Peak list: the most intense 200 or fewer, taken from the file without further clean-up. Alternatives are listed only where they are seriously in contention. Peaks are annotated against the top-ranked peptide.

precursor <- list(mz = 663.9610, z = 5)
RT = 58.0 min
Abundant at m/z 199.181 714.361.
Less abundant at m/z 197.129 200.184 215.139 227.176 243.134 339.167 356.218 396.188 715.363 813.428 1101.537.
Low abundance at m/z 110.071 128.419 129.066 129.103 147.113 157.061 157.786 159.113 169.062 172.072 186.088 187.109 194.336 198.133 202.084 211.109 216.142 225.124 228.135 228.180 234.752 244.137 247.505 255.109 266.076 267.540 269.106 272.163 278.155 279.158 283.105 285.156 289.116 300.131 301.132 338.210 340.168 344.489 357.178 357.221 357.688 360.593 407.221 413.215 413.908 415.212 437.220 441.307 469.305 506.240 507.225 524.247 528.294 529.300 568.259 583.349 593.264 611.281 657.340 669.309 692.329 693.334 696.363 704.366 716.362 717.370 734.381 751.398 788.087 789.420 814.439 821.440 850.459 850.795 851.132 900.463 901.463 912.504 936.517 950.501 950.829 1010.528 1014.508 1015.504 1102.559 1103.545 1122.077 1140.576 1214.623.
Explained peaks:
110.071  H immonium
129.103  y1-H2O+
147.113  y1+
159.113  SV-CO internal
172.072  NG internal
186.088  GQ internal
187.109  SV internal
199.181  a2+
200.184  a2+ isotope
202.084  SN internal
215.139  IE-CO internal
216.142  IE-CO internal isotope
225.124  IE-H2O internal
227.176  b2+
228.135  IN internal
228.180  b2+ isotope
243.134  IE internal
244.137  IE internal isotope
269.106  HM internal
272.163  VAT internal
278.155  y2+
279.158  y2+ isotope
285.156  ING internal
289.116  SNS internal
300.131  NGQ internal
301.132  NGQ internal isotope
338.210  b3-H2O+
339.167  EIN-H2O internal
340.168  EIN-H2O internal isotope
356.218  b3+
357.178  EIN internal
357.221  b3+ isotope
357.688  y6++
407.221  y7++
413.215  INGQ internal
415.212  y3+
441.307  a4+
469.305  b4+
528.294  y4+
529.300  y4+ isotope
583.349  b5+
657.340  y5+
714.361  y6+
715.363  y6+ isotope
716.362  y6+ 2nd isotope
717.370  y6+ 3rd isotope
751.398  b7-NH3+
788.087  y22+++
813.428  y7+
814.439  y7+ isotope
900.463  y8+
901.463  y8+ isotope
936.517  b9-H2O+
1010.528  y18++
1014.508  y9+
1015.504  y9+ isotope
1101.537  y10+
1214.623  y11+
Leading candidate: IIEINGQSVVATAHEKIVQALSNSVGEIHMK
Confidence: near certain
Chemical formula: C144H243N41O46S
Calculated monoisotopic mass: 3314.7657 Da
Precursor mass error: +0.9 ppm
Backbone bonds with an ion: 17 of 30
Source protein: Amyloid-beta A4 precursor protein-binding family A member 2 (APBA2, Q99767)
Position in protein: 700-730
Neutral mass: 3314.769 Da
Order taken from the database: G6-V9, V10-A13, H14-A20

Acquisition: The sample comes from Homo sapiens. Proteolysis was carried out with trypsin. Fragmentation was carried out by HCD.